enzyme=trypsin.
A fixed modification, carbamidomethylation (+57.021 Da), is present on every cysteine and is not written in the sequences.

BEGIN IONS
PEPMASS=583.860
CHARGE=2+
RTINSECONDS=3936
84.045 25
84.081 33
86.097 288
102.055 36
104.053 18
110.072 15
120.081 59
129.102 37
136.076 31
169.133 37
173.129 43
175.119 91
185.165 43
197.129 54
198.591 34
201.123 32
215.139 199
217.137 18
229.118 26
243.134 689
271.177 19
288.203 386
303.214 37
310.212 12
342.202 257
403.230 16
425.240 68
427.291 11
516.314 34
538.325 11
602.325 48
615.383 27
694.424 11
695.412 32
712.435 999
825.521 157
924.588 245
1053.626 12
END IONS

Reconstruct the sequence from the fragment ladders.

The uncharged mass of the precursor at m/z 583.860 (2+) is 1165.705 Da.

y ladder from the C-terminus, baseline water + proton = 19.018:
y1 175.119: +156.101 = R
y2 288.203: +113.084 = L/I
y3 403.230: +115.027 = D
y4 516.314: +113.084 = L/I
y5 615.383: +99.069 = V
y6 712.435: +97.052 = P
y7 825.521: +113.086 = L/I
y8 924.588: +99.067 = V
y9 1053.626: +129.038 = E
The whole peptide (MH+) lies 113.09 above the last y ion, matching L/I

b ions, from the N-terminus, starting at a proton (1.007):
b2 243.134: +242.127 = maybe E + L/I, or K + N; order not shown
b3 342.202: +99.068 = V

The match is the peptide LEVIPVIDLR. Its calculated mass is 1165.707 Da. Telling L from I takes more than these masses.

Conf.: 99%
Fragment ions: y(1) = 175.119, y(2) = 288.203, y(3) = 403.230, y(4) = 516.314, y(5) = 615.383, y(6) = 712.435, y(7) = 825.521, y(8) = 924.588, y(9) = 1053.626, b(2) = 243.134, b(3) = 342.202, y(2)-NH3 = 271.177, y(6)-H2O = 694.424, y(6)-NH3 = 695.412, a(2) = 215.139, PV-CO internal = 169.133, PV internal = 197.129, EV-CO internal = 201.123, EV internal = 229.118, VIP internal = 310.212, PVID internal = 425.240, PVIDL internal = 538.325, immonium E-H2O = 84.045, immonium L/I = 86.097, immonium E = 102.055